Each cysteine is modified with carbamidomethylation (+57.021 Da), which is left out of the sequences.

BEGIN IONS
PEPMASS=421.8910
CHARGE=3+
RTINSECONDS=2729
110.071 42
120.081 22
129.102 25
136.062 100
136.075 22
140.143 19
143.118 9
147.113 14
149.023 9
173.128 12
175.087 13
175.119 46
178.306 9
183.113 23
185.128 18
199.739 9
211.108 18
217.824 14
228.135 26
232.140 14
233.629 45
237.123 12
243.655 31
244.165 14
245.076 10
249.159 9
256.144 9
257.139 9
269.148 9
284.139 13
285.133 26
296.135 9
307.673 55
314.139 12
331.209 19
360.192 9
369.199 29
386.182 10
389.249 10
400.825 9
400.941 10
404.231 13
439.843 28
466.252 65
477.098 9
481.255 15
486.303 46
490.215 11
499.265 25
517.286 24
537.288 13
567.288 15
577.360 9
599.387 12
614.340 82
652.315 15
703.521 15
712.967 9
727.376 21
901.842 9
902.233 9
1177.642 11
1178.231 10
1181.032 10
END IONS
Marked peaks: 466.252 [y4] | 175.119 [y1] | 233.629 [y4(2+)] | 110.071 [H immonium] | 369.199 [y3] | 285.133 [b2] | 499.265 [b4] | 120.081 [F immonium] | 727.376 [b6] | 652.315 [y6] | 481.255 [b4-H2O] | 537.288 [y5] | 386.182 [b3] | 257.139 [a2] | 269.148 [y5(2+)]
Sequence: HFTLLDAPGHR (0.99)
Modified residues: none; Molecular formula: C57H86N18O15; Calculated mass: 1262.6520 Da; Precursor error: -0.7 ppm; Matched intensity: 30%; Cleavages seen: 8 of 10; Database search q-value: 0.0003; Protein: Elongation factor 1 alpha-like protein (A0A0F7SEC6); Residues: 158-168; Taxon: Phaffia rhodozyma

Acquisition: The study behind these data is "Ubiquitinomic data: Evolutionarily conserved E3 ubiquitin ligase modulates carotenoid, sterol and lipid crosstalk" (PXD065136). Taxon: Phaffia rhodozyma. Proteins were extracted from 12 h cultures in urea buffer, alkylated with iodoacetamide, digested with trypsin and desalted on C18. K-ε-GG peptides were enriched by antibody. Analysis used nanoLC C18 on a Q Exactive HF-X in positive mode, DDA top20 with HCD. Sample details: strain: CBS 6938; material: cells; time: 12 h culture; extract: K-ε-GG ubiquitin remnant peptide enrichment. Digested with trypsin. The peptide ions were fragmented by HCD; the mass spectrometer was Q Exactive HF-X.